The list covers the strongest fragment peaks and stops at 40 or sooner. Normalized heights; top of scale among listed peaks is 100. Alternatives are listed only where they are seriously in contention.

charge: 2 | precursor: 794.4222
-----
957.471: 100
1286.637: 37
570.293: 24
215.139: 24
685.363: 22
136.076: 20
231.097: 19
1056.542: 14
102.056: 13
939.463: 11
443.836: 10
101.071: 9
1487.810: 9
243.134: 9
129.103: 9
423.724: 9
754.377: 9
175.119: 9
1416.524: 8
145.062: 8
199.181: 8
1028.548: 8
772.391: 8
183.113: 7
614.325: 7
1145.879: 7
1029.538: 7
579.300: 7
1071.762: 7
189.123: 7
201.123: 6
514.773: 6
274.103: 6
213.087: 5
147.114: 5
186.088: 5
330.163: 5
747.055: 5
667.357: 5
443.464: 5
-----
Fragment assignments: y2 at 189.123, b6 at 614.325, b7 at 685.363, b8 at 772.391, b10 at 957.471, b11 at 1056.542, b12²⁺ at 579.300, b13 at 1286.637, b7-H2O at 667.357, b8-H2O at 754.377, b10-H2O at 939.463, b12-H2O²⁺ at 570.293, a1 at 102.056, a11 at 1028.548, internal SG at 145.062, internal VT-H2O at 183.113, internal GQ at 186.088, internal VT at 201.123, internal TE-H2O at 213.087, internal TI at 215.139, internal TE at 231.097, internal EI at 243.134, internal VTE at 330.163, imm(Q) at 101.071
Top hit: EGGRTIASGQVTEILG (0.99)
Calculated monoisotopic mass: 1586.8264 Da; Mass error: +2.2 ppm; Intensity explained: 74%; Cleavages seen: 8 of 15; From protein: Elongation factor Tu (tufA, A0A0B7GXP9); Location: 380-395

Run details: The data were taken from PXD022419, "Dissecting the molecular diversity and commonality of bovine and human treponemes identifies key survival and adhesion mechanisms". Experimental condition: material: cell pellet. Digestion protease: trypsin. The mass spectrometer used for acquisition was Q Exactive.